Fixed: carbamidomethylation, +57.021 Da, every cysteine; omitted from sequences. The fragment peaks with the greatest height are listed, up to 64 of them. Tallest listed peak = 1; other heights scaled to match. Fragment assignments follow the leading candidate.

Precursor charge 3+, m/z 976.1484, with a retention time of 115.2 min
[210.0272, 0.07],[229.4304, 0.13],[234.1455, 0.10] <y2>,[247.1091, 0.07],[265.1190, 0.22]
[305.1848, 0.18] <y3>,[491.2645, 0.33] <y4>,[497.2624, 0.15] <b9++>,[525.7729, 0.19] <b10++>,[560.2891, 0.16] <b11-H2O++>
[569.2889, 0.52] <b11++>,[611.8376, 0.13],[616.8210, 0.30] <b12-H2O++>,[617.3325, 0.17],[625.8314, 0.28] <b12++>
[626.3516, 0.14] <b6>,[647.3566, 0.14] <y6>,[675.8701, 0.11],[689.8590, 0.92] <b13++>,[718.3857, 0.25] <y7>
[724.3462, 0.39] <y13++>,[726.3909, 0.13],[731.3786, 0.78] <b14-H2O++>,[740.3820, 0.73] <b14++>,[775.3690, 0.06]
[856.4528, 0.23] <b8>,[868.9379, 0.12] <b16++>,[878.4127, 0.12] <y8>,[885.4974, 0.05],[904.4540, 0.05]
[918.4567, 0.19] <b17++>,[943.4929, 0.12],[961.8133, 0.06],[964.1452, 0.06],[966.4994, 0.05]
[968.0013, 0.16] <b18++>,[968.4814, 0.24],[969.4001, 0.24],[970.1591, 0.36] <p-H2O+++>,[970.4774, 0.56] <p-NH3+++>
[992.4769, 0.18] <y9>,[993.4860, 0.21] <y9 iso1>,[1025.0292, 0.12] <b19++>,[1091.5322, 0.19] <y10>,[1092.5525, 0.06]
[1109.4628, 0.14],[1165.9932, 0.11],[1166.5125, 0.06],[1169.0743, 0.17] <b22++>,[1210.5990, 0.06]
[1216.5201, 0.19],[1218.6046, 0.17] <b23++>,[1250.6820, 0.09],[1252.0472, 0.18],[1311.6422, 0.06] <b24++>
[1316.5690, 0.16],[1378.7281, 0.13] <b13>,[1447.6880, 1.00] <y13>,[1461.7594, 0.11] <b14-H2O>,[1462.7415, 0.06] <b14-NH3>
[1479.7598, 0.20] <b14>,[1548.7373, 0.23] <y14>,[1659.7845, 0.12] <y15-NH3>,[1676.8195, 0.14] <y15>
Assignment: RVAAVETEHGSIQTPCVVNCAGVWASK
Estimated confidence: very high
Competing matches: none in contention
Modifications: only the fixed ones
Theoretical neutral mass: 2925.4225 Da
Mass error: +0.3 ppm
Share of listed intensity explained: 78%
Backbone bonds with an ion: 18 of 26
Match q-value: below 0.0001
Protein match: Sarcosine dehydrogenase, mitochondrial (Sardh, Q99LB7)
Protein positions: 252-278
Neutral mass: 2925.423 Da

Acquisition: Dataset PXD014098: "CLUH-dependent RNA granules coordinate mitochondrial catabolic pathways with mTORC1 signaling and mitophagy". The biological source of the sample is Mus musculus. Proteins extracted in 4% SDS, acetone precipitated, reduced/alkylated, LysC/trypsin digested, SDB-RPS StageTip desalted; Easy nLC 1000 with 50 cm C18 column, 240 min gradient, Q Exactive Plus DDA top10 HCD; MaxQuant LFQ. Sample details: material: primary hepatocytes; genotype: liver-specific Cluh knockout. Proteolysis was carried out with trypsin. How were the ions fragmented? By HCD.